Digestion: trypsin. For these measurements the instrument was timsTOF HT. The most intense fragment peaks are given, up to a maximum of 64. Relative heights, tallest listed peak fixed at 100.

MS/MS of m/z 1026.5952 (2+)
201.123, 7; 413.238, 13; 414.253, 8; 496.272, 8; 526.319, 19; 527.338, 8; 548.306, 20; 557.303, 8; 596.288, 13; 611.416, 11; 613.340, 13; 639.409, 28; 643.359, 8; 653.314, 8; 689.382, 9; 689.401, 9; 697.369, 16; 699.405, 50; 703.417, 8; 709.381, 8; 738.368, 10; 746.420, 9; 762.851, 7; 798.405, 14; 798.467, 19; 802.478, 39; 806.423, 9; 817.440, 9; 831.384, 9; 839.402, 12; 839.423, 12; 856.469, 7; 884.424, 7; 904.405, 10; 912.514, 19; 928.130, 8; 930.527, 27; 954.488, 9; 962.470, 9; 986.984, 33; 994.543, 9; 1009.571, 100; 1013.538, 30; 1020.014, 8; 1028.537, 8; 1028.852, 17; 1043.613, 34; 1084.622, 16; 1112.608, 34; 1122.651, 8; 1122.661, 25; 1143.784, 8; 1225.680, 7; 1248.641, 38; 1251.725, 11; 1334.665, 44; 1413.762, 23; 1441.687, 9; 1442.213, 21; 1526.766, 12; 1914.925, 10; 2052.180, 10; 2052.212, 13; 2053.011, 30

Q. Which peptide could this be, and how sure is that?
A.
1. ALLDILYQIPNVPNELVK [0.99]

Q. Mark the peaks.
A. {"y9": 1009.571, "y6": 699.405, "b7": 802.478, "b9": 1043.613, "b6": 639.409, "b8": 930.527, "y12": 1413.762, "y7": 798.467, "y8": 912.514, "b5": 526.319, "b4": 413.238, "a6": 611.416, "parent": 2052.180, "y10": 1122.651}
Another precursor seems to contribute: GTVATGRIEAGVINTGDPVDIVGMGDEKLTSTITGVEMFR/4 at m/z 1027.53, with y7 839.402, b11 1013.538, b12 1112.608, y17 1914.925